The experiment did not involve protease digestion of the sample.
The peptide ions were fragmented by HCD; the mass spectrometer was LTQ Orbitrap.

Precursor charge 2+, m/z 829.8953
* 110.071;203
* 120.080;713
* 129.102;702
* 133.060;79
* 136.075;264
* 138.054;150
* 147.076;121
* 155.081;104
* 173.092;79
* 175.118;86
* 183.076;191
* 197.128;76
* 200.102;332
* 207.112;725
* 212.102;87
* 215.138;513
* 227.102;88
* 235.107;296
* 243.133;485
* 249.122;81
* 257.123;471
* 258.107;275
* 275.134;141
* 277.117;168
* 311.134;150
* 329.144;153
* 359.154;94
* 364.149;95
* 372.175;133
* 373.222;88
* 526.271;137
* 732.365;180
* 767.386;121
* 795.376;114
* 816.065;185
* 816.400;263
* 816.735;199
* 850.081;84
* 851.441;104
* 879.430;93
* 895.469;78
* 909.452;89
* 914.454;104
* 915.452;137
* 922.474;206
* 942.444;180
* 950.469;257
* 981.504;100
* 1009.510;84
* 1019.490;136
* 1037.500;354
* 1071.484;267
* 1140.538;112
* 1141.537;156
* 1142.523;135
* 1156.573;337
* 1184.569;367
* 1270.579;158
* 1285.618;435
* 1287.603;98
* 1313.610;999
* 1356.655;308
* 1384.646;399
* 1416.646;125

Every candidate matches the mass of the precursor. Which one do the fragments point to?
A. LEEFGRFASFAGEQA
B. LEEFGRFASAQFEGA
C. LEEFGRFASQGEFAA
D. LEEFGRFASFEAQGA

D fits best. Matched b and y ions per candidate: 10 for A, 10 for B, 9 for C and 14 for D.

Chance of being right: 99%
Peak labels: 120.080 is imm. F, 147.076 is y2+, 200.102 is internal AQ, 207.112 is internal SF-CO, 215.138 is a2+, 235.107 is internal SF, 243.133 is b2+, 249.122 is internal EF-CO, 257.123 is y3-H2O+, 258.107 is y3-NH3+, 275.134 is y3+, 277.117 is internal EF, 329.144 is y4-NH3+, 364.149 is internal SFE, 372.175 is b3+, 732.365 is b6+, 851.441 is a7+, 879.430 is b7+, 922.474 is a8+, 950.469 is b8+, 1009.510 is a9+, 1019.490 is b9-H2O+, 1037.500 is b9+, 1140.538 is y11+, 1141.537 is y11+ isotope, 1156.573 is a10+, 1184.569 is b10+, 1270.579 is y12-NH3+, 1285.618 is a11+, 1287.603 is y12+, 1313.610 is b11+, 1356.655 is a12+, 1384.646 is b12+, 1416.646 is y13+